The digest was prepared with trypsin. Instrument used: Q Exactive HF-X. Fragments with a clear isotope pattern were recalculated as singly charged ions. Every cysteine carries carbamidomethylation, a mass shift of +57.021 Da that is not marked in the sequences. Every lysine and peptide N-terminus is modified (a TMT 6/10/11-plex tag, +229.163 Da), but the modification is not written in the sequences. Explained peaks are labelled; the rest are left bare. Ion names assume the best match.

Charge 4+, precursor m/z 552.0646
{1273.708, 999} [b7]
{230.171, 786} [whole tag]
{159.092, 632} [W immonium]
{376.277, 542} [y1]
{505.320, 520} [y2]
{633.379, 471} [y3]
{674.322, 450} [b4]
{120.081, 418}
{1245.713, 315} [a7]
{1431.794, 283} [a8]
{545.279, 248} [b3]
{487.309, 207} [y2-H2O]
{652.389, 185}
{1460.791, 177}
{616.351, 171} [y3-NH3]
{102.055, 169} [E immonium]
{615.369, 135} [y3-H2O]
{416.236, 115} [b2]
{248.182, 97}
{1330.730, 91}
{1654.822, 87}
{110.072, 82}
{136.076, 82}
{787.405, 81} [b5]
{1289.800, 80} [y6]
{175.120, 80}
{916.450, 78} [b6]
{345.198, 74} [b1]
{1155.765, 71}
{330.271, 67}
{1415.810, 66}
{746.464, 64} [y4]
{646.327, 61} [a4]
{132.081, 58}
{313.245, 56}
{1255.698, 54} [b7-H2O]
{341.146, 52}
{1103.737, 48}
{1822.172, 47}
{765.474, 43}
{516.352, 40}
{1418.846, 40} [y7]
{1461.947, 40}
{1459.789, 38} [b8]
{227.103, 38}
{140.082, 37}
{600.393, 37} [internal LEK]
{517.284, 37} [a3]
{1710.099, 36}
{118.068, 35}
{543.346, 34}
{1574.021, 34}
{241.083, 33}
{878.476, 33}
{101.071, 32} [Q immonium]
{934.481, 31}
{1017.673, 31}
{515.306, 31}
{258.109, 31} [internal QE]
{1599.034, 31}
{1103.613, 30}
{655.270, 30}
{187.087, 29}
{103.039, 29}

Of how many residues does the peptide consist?
A total of 12 residues.

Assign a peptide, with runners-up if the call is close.
DAEELEKWIQEK
ID confidence: 99%

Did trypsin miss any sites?
Yes: after K7 (1 in all).

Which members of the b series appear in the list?
b1, b2, b3, b4, b5, b6, b7 and b8.

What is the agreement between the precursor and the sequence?
Calculated m/z: 552.0647; error: -0.2 ppm.

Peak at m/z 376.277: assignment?
m/z 376.277 = y1; the last residue (K), charge 1+.